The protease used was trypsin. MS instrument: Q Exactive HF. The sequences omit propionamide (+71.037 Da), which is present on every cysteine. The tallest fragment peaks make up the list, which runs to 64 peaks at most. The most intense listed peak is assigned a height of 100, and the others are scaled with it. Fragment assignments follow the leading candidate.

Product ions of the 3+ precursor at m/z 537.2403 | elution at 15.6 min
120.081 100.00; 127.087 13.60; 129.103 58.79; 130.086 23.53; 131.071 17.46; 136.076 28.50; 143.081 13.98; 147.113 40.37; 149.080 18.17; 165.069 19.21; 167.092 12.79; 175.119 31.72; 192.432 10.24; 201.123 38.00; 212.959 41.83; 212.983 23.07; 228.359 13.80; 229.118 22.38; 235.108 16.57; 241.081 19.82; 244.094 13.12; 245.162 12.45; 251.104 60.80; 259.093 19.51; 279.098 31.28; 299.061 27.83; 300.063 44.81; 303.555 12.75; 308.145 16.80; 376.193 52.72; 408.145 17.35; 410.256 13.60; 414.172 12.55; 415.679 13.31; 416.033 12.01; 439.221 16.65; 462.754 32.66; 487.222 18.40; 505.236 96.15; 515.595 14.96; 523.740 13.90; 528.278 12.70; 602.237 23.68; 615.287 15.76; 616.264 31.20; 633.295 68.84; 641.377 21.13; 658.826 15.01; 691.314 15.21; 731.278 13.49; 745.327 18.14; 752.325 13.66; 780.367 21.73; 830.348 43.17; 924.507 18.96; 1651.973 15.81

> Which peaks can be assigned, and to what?
120.081 [imm. F] | 175.119 [y1] | 201.123 [a2] | 229.118 [b2] | 308.145 [y5-H2O++] | 376.193 [y3] | 415.679 [b7++] | 487.222 [y4-H2O] | 505.236 [y4] | 615.287 [y5-H2O] | 616.264 [y5-NH3] | 633.295 [y5] | 780.367 [y6] | 830.348 [b7]

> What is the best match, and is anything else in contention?
VEKDNEDFQESNR
Estimated probability: 0.99

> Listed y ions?
y1, y3, y4, y5 and y6.